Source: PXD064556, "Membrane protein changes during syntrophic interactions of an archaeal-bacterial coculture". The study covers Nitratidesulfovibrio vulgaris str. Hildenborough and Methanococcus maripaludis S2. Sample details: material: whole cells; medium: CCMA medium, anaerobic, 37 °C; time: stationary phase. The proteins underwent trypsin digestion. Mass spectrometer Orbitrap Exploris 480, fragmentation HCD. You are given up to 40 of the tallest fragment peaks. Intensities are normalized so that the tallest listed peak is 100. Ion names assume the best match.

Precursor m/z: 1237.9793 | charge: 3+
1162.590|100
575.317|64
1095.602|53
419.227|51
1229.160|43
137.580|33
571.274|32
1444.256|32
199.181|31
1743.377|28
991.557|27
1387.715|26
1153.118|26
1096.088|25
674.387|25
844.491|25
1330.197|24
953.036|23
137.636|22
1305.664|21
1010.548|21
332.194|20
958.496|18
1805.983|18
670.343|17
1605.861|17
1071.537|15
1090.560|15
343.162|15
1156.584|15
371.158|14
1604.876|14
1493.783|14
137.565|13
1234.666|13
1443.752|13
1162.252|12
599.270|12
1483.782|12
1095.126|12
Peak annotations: none
Best hit: unknown